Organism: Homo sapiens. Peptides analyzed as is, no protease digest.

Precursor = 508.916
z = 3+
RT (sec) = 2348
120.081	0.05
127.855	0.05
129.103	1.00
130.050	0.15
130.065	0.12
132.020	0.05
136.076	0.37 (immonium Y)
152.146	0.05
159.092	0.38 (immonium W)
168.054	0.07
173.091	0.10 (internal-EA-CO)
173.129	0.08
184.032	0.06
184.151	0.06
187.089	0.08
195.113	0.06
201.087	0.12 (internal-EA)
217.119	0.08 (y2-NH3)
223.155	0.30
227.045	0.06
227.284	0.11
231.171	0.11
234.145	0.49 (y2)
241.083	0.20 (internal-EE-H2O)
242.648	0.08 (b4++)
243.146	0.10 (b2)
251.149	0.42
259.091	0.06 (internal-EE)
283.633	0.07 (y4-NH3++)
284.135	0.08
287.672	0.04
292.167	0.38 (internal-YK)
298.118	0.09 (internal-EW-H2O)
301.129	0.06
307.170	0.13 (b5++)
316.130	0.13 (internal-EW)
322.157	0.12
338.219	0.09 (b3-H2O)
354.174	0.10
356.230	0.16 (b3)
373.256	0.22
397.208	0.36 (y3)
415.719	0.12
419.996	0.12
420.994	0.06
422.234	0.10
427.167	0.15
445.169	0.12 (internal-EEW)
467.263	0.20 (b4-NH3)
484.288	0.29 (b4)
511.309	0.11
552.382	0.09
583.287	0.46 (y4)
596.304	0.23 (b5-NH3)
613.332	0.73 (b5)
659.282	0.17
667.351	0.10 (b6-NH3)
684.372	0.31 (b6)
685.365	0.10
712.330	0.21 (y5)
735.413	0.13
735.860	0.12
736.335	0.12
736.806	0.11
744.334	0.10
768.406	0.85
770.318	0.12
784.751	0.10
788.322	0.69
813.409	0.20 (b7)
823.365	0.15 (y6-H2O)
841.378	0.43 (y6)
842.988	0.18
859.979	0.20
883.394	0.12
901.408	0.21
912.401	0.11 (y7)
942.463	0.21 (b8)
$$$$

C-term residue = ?
Serine (S)

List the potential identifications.
KNLQEAEEWYKS
Reliability: 0.99

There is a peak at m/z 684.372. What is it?
The peak at m/z 684.372 is b6: the first 6 residues (KNLQEA), charge 1+.

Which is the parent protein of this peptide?
Vimentin (VIM, P08670), residues 282 to 293 (not unique: other genes encoding it, 1).

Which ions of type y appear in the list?
y2, y3, y4, y5, y6 and y7.

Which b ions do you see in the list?
b2, b3, b4, b5, b6, b7 and b8.